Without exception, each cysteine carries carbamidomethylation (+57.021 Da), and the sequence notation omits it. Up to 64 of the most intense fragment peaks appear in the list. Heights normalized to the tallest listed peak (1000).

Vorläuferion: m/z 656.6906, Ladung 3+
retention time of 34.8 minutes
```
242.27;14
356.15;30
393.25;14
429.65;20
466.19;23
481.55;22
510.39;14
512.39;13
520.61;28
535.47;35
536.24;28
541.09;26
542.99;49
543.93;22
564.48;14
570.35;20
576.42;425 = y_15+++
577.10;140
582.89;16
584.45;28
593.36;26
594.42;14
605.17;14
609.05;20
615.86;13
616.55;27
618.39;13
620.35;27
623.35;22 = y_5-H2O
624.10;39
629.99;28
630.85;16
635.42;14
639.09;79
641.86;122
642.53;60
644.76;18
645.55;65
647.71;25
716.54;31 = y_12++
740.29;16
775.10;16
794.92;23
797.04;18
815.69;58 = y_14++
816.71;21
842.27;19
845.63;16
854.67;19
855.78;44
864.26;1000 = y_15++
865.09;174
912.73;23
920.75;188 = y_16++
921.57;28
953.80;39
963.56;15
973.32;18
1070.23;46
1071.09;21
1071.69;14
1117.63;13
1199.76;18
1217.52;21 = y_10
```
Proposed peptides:
* KLPPTVDTYALKEMFSK, very strong, 99%
Modified residues: none
Elemental formula: C91H146N20O26S
Calculated mass: 1967.0438 Da
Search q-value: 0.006
Organism: Trypanosoma brucei
Order not fixed by the main ion series: P4-T5, V6-D7, T8-K17

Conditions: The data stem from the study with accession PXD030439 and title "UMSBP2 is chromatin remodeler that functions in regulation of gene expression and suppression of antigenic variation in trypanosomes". The analysed material came from Trypanosoma brucei. Recorded for this sample: material: cell lysate; treatment: affinity pull-down with TbUMSBP2 bait; extract: high-salt eluate, SDS-PAGE gel band, tryptic digest. Digest: trypsin. These are CID spectra acquired on LTQ Orbitrap. Fragment tolerance: 0.5 m/z.